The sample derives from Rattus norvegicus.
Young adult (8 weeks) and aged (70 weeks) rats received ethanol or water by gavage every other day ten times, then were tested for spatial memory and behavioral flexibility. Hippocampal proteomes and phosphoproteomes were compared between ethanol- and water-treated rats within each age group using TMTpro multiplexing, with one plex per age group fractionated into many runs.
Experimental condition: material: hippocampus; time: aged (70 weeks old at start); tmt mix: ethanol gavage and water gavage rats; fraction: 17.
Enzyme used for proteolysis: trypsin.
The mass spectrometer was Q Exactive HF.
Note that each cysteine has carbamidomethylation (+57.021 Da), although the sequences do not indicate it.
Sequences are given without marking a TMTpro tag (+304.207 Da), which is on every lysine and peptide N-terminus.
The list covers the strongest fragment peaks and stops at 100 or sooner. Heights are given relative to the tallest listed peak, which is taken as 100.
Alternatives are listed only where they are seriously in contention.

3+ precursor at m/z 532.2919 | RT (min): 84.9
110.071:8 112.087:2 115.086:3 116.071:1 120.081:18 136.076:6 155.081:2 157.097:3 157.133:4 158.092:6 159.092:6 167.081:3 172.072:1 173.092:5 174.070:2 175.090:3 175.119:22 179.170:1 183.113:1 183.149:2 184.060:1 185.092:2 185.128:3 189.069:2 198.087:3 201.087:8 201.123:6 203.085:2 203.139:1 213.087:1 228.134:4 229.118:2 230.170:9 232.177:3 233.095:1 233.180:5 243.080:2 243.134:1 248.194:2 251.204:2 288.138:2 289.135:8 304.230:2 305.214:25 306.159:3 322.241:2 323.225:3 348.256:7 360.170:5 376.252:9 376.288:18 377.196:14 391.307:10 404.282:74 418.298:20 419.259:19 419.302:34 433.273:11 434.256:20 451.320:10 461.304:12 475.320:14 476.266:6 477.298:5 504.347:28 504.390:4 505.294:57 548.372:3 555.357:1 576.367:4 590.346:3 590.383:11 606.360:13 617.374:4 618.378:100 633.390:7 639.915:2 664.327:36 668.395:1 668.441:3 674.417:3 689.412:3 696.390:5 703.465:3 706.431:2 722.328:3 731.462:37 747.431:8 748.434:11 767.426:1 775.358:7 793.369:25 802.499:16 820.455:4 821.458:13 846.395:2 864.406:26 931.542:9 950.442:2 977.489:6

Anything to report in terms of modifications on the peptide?
None.

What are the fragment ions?
mz,ion
112.087,Imm-R-NH3
157.097,internal GV
157.133,internal AL-CO
158.092,y1-NH3
173.092,internal AE-CO
175.090,internal AM-CO
175.119,y1
185.128,internal AL
189.069,internal MG
201.087,internal AE
203.085,internal AM
228.134,internal GVA
288.138,internal MGV
289.135,y2-NH3
305.214,tag ion
306.159,y2
360.170,y3-NH3
377.196,y3
434.256,b1
476.266,y4
477.298,a2
505.294,b2
590.383,a3
618.378,b3
664.327,y6
703.465,a4
731.462,b4
775.358,y7-H2O
793.369,y7
802.499,b5
846.395,y8-H2O
864.406,y8
931.542,b6
977.489,y9

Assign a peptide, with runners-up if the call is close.
EALLAEMGVAMR [0.99]

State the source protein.
Kinesin-like protein KIF1A (Kif1a, F1M4A4), residues 475 to 486.